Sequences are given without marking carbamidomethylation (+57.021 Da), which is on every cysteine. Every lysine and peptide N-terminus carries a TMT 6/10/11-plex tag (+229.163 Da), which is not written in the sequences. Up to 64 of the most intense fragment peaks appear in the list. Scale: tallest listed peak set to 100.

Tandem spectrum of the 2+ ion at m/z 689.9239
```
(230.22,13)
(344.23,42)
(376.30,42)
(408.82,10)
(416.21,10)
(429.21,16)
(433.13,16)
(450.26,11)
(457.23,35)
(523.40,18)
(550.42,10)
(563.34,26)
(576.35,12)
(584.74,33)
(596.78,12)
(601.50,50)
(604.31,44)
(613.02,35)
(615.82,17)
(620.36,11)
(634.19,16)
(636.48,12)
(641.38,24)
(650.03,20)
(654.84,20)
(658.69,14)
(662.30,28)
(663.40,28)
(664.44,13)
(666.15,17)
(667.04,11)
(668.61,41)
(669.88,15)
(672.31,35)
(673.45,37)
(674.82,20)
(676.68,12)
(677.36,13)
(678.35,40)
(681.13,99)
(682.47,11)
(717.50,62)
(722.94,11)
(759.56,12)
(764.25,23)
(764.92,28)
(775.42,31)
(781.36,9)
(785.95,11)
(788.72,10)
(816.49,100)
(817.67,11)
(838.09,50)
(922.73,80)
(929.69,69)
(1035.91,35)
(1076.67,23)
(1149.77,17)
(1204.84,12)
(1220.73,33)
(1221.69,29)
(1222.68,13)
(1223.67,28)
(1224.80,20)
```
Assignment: NLFLVIFQR
Certainty: near certain
Monoisotopic mass: 1377.8335 Da
Precursor error: -0.2 ppm
Share of listed intensity explained: 44%
Bonds covered: 8 of 8
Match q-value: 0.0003
Residues the ladder does not order: none
Marked peaks:
```
(230.22,13) n/a
(344.23,42) b(1)
(376.30,42) n/a
(408.82,10) n/a
(416.21,10) n/a
(429.21,16) a(2)
(433.13,16) y(3)-NH3
(450.26,11) y(3)
(457.23,35) b(2)
(523.40,18) n/a
(550.42,10) n/a
(563.34,26) y(4)
(576.35,12) a(3)
(584.74,33) n/a
(596.78,12) n/a
(601.50,50) n/a
(604.31,44) b(3)
(613.02,35) n/a
(615.82,17) n/a
(620.36,11) n/a
(634.19,16) n/a
(636.48,12) n/a
(641.38,24) n/a
(650.03,20) n/a
(654.84,20) n/a
(658.69,14) n/a
(662.30,28) y(5)
(663.40,28) n/a
(664.44,13) n/a
(666.15,17) n/a
(667.04,11) n/a
(668.61,41) n/a
(669.88,15) n/a
(672.31,35) n/a
(673.45,37) n/a
(674.82,20) n/a
(676.68,12) n/a
(677.36,13) n/a
(678.35,40) n/a
(681.13,99) precursor-H2O(2+)
(682.47,11) n/a
(717.50,62) b(4)
(722.94,11) n/a
(759.56,12) n/a
(764.25,23) n/a
(764.92,28) n/a
(775.42,31) y(6)
(781.36,9) n/a
(785.95,11) n/a
(788.72,10) n/a
(816.49,100) b(5)
(817.67,11) b(5) iso1
(838.09,50) n/a
(922.73,80) y(7)
(929.69,69) b(6)
(1035.91,35) y(8)
(1076.67,23) b(7)
(1149.77,17) n/a
(1204.84,12) b(8)
(1220.73,33) n/a
(1221.69,29) n/a
(1222.68,13) n/a
(1223.67,28) n/a
(1224.80,20) n/a
```

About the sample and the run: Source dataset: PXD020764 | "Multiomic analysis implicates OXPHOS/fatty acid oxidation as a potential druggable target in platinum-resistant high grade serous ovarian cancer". Derived from Homo sapiens. Experimental condition: material: cells; health: high grade serous ovarian cancer; extract: acetyl-lysine peptide enrichment (acetylome); multiplexed conditions: cell line pairs (platinum-sensitive and resistant), carboplatin 8 h, 24 h or vehicle, plus bridge channel. Protease: trypsin. Spectra were acquired by CID fragmentation; the instrument was Orbitrap Fusion. Low-resolution MS/MS; allow 0.5 m/z on fragment masses.